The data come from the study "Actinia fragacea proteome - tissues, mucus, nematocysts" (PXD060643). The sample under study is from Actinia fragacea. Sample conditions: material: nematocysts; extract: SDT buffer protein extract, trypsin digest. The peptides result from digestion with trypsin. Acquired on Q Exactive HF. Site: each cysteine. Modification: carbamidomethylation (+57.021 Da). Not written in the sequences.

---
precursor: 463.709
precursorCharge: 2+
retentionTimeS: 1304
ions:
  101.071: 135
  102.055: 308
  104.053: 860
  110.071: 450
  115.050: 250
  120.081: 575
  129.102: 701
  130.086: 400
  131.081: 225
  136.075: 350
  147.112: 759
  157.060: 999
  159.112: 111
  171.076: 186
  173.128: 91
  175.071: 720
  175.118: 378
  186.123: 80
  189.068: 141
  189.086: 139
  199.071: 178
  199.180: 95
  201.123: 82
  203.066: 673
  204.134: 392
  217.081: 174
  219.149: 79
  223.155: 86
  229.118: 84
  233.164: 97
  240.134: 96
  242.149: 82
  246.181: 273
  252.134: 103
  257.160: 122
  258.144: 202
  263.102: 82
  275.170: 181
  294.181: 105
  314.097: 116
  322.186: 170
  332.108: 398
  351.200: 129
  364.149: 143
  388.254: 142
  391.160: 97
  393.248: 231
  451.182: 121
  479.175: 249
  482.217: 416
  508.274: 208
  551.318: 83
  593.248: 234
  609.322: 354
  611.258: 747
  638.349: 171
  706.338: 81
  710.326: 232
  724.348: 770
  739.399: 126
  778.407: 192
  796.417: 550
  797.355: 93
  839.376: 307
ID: SDDTDFVK (confidence 99%)
Modified residues: none | Calculated mass: 925.4029 Da | Matched intensity: 40% | Bonds covered: 7 of 7 | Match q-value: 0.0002 | Source protein: Uncharacterized protein LOC116288480 isoform X1 (LOC116288480, A0A6P8H6L8) | Protein positions: 51-58 | Measured neutral mass: 925.403 Da
Explained peaks: imm(F) (120.081), y1-H2O (129.102), y1-NH3 (130.086), y1 (147.112), a2 (175.071), b2 (203.066), y2 (246.181), int(DDT-H2O) (314.097), int(DDT) (332.108), int(TDF) (364.149), y3 (393.248), int(DTDF) (479.175), y4 (508.274), y5 (609.322), y6-H2O (706.338), y6 (724.348), y7 (839.376)